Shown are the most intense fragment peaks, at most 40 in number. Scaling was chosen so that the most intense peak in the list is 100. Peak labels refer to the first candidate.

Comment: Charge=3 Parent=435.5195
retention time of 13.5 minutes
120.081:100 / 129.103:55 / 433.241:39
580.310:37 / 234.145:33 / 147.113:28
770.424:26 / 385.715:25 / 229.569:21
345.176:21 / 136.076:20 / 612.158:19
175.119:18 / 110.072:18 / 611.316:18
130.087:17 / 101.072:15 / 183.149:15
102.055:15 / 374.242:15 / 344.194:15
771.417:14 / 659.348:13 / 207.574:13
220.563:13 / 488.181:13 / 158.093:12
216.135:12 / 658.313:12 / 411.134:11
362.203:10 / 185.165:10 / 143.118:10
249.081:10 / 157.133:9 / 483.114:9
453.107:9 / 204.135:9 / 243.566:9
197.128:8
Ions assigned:
ion	m/z
Q immonium	101.072
E immonium	102.055
F immonium	120.081
y1-H2O	129.103
y1-NH3	130.087
y1	147.113
b3++	158.093
y2-H2O	216.135
y2	234.145
y3-H2O	344.194
y3-NH3	345.176
y3	362.203
y4	433.241
b4	483.114
y5	580.310
b5	612.158
Putative peptide: ASRDEIFAQSK plus an iron(III) ion in place of three protons (+52.911 Da), site not determined
ID confidence: 90%
Also possible: none
Measured neutral mass: 1303.537 Da

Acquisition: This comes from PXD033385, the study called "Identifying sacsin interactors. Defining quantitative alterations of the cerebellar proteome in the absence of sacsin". Species listed for the study: Homo sapiens and Mus musculus. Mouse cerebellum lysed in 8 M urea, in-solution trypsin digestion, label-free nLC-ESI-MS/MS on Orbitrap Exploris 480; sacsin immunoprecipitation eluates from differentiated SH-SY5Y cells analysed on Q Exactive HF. Cleaved with trypsin. Fragmentation by HCD.